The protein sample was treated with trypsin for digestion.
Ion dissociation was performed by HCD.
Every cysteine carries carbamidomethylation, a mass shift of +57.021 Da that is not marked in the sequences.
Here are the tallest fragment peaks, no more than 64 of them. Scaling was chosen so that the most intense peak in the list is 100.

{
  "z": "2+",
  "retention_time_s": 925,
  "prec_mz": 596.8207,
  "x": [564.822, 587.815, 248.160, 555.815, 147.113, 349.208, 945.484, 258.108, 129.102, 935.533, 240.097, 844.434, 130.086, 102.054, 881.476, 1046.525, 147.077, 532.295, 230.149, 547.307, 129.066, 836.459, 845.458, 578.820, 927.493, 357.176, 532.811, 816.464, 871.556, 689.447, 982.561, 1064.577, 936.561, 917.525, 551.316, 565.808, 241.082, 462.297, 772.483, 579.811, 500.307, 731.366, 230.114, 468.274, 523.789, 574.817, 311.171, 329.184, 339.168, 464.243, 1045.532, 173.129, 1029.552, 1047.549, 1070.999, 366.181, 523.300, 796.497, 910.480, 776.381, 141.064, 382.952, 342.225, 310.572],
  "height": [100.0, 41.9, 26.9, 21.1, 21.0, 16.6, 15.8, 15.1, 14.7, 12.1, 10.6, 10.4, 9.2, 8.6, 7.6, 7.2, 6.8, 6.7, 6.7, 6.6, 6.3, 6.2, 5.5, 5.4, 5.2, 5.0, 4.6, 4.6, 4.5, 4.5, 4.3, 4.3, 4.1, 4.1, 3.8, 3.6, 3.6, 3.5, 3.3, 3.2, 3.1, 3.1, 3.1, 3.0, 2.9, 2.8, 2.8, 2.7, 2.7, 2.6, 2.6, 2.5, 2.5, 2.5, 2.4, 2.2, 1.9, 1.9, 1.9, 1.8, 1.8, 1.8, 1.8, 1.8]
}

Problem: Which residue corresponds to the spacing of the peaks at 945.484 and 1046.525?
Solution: With a residue mass of 101.048, threonine (T) matches the gap of 101.041.

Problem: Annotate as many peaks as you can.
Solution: 102.054 a1, 129.102 y1-18, 130.086 y1-17, 147.113 y1, 230.114 a2, 230.149 y2-18, 240.097 b2-18, 241.082 b2-17, 248.160 y2, 258.108 b2, 329.184 a3, 339.168 b3-18, 349.208 y3, 357.176 b3, 366.181 b6(2+), 462.297 y4, 464.243 b8-18(2+), 468.274 y8(2+), 523.300 y9-18(2+), 523.789 y9-17(2+), 532.295 y9(2+), 564.822 precursor-64(2+), 587.815 precursor-18(2+), 836.459 y7, 844.434 b7, 917.525 y8-18, 935.533 y8, 945.484 b8, 1046.525 b9

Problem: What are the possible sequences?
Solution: EQVM[+15.9949]RALTTK, 99%

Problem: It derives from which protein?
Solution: Engulfment and cell motility protein 1 (ELMO1, Q92556), residues 486 to 495.

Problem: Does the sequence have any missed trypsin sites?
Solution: 1 altogether: after R5.

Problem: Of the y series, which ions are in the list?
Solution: y1, y2, y3, y4, y7, y8 and y9.